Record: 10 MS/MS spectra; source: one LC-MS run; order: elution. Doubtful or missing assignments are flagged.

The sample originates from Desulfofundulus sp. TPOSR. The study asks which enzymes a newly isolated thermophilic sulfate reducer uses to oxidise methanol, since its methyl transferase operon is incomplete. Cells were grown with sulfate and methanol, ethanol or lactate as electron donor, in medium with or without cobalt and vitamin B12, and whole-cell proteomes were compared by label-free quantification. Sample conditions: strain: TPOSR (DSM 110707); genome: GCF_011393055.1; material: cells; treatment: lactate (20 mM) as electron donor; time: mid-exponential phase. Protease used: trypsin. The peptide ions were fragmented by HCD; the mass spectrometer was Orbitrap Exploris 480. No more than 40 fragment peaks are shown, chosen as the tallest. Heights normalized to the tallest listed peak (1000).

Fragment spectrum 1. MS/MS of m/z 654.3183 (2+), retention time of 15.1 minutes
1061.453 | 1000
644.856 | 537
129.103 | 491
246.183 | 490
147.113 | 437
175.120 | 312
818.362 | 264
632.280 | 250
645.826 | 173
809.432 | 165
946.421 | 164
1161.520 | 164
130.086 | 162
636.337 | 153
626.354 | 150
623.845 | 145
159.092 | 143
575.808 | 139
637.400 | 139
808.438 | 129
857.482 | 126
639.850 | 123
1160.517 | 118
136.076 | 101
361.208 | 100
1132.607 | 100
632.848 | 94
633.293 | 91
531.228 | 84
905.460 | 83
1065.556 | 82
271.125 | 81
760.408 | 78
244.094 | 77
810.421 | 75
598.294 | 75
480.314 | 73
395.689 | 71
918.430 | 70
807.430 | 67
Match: MREGSAWQDVK isolated at M+1 (confidence 99%)
PTMs: none
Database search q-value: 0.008
Protein match: Adenine deaminase (ade, A0A1M6IH43)
Assigned peaks: y1-H2O (129.103), y1-NH3 (130.086), y1 (147.113), imm. W (159.092), internal QD (244.094), y2 (246.183), b2-NH3 (271.125), y3 (361.208), b9 2+ (531.228), b6 (632.280), b7 (818.362), a8 (918.430), b8 (946.421), b9 (1061.453), b10 (1160.517), b10 isotope (1161.520)

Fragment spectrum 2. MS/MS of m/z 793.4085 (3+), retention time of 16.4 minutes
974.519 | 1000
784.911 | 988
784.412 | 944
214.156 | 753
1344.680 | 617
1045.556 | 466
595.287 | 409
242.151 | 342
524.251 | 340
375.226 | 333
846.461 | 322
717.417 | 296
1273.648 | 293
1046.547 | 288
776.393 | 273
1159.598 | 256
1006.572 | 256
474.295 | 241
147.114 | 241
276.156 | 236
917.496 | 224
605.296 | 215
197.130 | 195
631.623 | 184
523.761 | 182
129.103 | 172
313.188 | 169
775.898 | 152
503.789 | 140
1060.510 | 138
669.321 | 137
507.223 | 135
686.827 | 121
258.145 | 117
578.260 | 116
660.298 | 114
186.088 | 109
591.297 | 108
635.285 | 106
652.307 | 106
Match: INATHDRTHYYPGHDNLLIK (confidence 90%)
PTMs: none
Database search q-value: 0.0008
Protein match: NADPH-dependent 2,4-dienoyl-CoA reductase, sulfur reductase (SAMN02745219_01747, A0A1M6GIJ0)
Peptide ends: one end was not made by the enzyme
Assigned peaks: y1-H2O (129.103), y1 (147.114), y9 2+ (503.789), b9 2+ (523.761), b10 2+ (605.296), b6-NH3 (635.285), b6 (652.307), b11 2+ (686.827), y9 (1006.572)

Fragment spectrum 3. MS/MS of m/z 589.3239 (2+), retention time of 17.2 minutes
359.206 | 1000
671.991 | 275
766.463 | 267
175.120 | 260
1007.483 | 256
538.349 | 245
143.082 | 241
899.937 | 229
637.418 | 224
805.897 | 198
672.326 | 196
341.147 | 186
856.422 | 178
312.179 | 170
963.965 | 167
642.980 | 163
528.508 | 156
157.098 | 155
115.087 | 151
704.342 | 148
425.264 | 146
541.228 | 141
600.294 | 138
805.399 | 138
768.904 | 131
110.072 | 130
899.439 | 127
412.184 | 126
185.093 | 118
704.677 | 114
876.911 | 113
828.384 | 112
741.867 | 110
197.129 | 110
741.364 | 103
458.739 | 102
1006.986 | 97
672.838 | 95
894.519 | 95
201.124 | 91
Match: EAT[Dehydrated]GAEVLIHR (confidence 55%); alternatively E[Dehydrated]ATGAEVLIHR (confidence 30%)
Protein match: Glyoxylase, beta-lactamase superfamily II (SAMN02745219_02307, A0A1M6IEQ9)
Assigned peaks under the best match: imm. H (110.072), y1 (175.120), y2 (312.179), b4 (341.147), b5 (412.184), y3 (425.264), y4 (538.349), b6 (541.228), y5 (637.418), y6 (766.463), y8 (894.519)

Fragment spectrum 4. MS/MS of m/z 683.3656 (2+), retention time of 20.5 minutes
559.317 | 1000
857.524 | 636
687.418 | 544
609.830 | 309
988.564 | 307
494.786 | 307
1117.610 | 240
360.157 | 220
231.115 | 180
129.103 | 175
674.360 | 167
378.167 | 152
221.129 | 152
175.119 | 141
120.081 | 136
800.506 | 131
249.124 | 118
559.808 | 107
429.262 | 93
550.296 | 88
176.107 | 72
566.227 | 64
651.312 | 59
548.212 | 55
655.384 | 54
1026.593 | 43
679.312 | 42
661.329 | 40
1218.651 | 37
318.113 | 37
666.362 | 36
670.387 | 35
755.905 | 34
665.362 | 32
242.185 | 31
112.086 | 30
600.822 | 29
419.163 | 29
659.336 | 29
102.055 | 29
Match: FAE[Methyl]M[Oxidation]GIKPSSIR (confidence 90%)
PTMs: methylation on E3 and oxidation on M4
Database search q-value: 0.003
Protein match: Phenylacetate-coenzyme A ligase (SAMN02745219_02953, A0A1M6KRF4)
Assigned peaks: imm. R-NH3 (112.086), imm. F (120.081), y1 (175.119), internal IK (242.185), internal AE[Methyl]M[Oxidation]G (419.163), y8 2+ (429.262), b5-H2O (548.212), y5 (559.317), b5 (566.227), y11-H2O 2+ (600.822), y11 2+ (609.830), y6-NH3 (670.387), prec-H2O 2+ (674.360), b6 (679.312), y6 (687.418), y7 (800.506), y8 (857.524), y11 (1218.651)

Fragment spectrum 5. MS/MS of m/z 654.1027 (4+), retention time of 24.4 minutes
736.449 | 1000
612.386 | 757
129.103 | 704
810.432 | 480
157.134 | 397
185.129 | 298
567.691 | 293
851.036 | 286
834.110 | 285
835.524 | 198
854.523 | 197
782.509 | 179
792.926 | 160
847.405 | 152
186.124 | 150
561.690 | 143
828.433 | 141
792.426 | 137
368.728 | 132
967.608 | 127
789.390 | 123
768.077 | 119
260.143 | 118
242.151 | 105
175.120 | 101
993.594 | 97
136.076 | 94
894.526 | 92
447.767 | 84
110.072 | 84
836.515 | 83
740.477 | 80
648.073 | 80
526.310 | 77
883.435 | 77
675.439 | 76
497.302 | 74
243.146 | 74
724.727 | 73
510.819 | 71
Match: LAGAEIARTEW[Oxidation]YSEGKVPLHTLR (confidence 35%); alternatively none of these (confidence 65%)
Assigned peaks: imm. H (110.072), imm. Y (136.076), a2 (157.134), y1 (175.120), b2 (185.129), y3-H2O 2+ (186.124), b3 (242.151), y6 2+ (368.728), y9 2+ (510.819), y4 (526.310), y18 3+ (724.727), y6 (736.449), y13-H2O 2+ (792.426), y13-H2O 2+ isotope (792.926), y21 3+ (810.432), y22 3+ (834.110), y7 (835.524)

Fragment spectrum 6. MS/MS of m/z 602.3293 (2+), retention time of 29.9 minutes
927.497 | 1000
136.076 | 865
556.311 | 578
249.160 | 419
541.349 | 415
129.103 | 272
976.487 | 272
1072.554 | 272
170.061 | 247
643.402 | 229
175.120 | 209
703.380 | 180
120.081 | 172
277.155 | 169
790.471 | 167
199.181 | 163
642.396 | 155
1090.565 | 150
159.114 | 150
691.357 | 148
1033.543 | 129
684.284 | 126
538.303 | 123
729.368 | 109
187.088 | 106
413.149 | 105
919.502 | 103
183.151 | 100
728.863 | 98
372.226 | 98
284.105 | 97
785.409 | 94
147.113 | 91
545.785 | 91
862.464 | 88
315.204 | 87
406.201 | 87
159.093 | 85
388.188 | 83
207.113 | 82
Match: IYE[Dehydrated]LFPSGPAK (confidence 80%); alternatively none of these (confidence 20%)
Assigned peaks: imm. F (120.081), y1-H2O (129.103), imm. Y (136.076), y1 (147.113), a2 (249.160), b2 (277.155), y3 (315.204), y4 (372.226), b3 (388.188), y6-H2O (538.303), y10 2+ (545.785), y6 (556.311), y7 (703.380), y9 (927.497), y10-H2O (1072.554), y10 (1090.565)

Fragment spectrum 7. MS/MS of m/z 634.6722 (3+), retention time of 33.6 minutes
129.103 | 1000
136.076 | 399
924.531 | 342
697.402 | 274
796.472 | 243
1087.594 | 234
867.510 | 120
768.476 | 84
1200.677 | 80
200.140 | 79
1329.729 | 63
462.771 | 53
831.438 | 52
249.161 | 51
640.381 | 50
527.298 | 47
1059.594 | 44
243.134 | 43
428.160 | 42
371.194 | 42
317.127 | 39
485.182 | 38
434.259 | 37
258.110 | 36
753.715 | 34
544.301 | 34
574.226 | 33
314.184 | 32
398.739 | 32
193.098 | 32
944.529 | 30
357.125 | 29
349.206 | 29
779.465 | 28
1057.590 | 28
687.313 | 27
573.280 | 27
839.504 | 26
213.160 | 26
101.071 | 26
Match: unidentified

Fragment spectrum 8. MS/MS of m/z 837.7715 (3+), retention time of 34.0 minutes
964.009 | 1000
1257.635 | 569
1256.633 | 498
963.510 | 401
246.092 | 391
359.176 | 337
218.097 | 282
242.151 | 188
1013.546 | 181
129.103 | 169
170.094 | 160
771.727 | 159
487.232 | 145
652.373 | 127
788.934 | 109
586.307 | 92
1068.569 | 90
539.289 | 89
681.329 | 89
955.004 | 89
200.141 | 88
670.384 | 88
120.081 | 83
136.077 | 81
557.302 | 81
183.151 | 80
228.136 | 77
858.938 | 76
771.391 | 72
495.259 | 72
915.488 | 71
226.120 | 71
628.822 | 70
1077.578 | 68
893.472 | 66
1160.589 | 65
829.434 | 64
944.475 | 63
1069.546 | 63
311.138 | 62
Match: no confident match

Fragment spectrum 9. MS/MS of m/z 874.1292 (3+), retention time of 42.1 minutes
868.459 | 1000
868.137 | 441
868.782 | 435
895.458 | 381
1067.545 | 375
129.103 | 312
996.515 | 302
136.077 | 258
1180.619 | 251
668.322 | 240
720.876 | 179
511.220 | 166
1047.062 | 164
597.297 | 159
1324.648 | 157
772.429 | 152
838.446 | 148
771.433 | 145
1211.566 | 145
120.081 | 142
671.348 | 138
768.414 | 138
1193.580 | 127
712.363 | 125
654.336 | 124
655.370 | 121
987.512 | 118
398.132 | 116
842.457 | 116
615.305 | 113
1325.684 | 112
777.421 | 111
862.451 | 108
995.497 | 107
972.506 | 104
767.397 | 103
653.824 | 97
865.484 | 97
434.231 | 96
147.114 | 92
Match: QN[Deamidated]GNLATERVGSIVLATGAVAYDATK (confidence 80%); alternatively QNGN[Deamidated]LATERVGSIVLATGAVAYDATK (confidence 10%)
Protein match: Putative adenylylsulfate reductase-associated electron transfer protein QmoB (SAMN02745219_03060, A0A1M6L585)
Assigned peaks under the best match: y1-H2O (129.103), imm. Y (136.077), y1 (147.114), b4-NH3 (398.132), y4 (434.231), b5-NH3 (511.220), y5 (597.297), y6 (668.322), b13 2+ (671.348), b14-NH3 2+ (712.363), b14 2+ (720.876), y7 (767.397), b15-H2O 2+ (768.414), b15 2+ (777.421), y8 (838.446), prec-H2O 3+ (868.137), prec-NH3 3+ (868.459), y9 (895.458), y10 (996.515), y21 2+ (1047.062), y11 (1067.545), y12 (1180.619), b12-NH3 (1211.566), b13-NH3 (1324.648)

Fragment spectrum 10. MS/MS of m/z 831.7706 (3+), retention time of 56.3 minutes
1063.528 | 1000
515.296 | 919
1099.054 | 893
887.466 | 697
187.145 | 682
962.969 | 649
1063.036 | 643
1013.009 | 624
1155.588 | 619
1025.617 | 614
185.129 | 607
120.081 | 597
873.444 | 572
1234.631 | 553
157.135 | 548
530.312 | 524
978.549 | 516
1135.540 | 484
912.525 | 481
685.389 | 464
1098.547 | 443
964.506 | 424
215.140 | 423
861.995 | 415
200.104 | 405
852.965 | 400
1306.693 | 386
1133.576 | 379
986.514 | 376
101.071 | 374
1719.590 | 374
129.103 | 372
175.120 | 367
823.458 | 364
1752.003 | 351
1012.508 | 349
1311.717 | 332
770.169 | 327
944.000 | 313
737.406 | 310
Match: AILATVDELPTLVFDEVDAGIGGR + a sodium ion in place of a proton (+21.982 Da) (site open) (confidence 40%); alternatively none of these (confidence 60%)
Assigned peaks: imm. F (120.081), a2 (157.135), y1 (175.120), b2 (185.129), y6 (530.312), y9 (873.444), y18 2+ (962.969), y19 2+ (1012.508), y19 2+ isotope (1013.009), y20 2+ (1063.036), y21 2+ (1098.547), y21 2+ isotope (1099.054), y11 (1135.540)